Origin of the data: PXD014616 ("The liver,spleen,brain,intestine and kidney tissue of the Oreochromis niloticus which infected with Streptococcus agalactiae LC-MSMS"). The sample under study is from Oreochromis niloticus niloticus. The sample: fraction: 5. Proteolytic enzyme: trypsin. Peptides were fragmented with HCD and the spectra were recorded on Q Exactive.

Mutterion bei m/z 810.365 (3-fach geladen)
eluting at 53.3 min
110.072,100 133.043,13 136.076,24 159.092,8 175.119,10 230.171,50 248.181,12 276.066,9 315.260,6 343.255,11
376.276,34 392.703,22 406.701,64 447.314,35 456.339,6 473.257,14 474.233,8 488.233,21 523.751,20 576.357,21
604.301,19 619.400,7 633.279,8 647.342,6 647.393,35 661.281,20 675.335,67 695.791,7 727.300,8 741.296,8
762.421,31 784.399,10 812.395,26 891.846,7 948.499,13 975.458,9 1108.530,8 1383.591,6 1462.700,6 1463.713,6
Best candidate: [TMT6plex]-NEMAHYAC[Carbamidomethyl]DC[Carbamidomethyl]WDAEAK[TMT6plex], 0.99
PTMs: a TMT 6/10/11-plex tag on the N-terminus, carbamidomethylation on C8, carbamidomethylation on C10 and a TMT 6/10/11-plex tag on K16
Chemical formula: C97[13C]8H155N25[15N]2O33S3
Theoretical neutral mass: 2428.0652 Da
Explained intensity: 85%
Backbone bonds with an ion: 13 of 15
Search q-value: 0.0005
Observed mass: 2428.073 Da
Termini: one end was not made by the enzyme
Peaks accounted for: [(376.276, "y1"), (447.314, "y2"), (576.357, "y3"), (647.393, "y4"), (762.421, "y5"), (948.499, "y6"), (1108.530, "y7"), (1383.591, "y9"), (473.257, "b2"), (604.301, "b3"), (675.335, "b4"), (812.395, "b5"), (406.701, "b5(2+)"), (975.458, "b6"), (488.233, "b6(2+)"), (523.751, "b7(2+)"), (661.281, "b9(2+)"), (741.296, "b10(2+)"), (891.846, "b12(2+)"), (647.342, "a4"), (784.399, "a5"), (276.066, "internal C[Carbamidomethyl]D"), (110.072, "Imm-H"), (133.043, "Imm-C(cam)"), (136.076, "Imm-Y"), (159.092, "Imm-W"), (230.171, "intact tag")]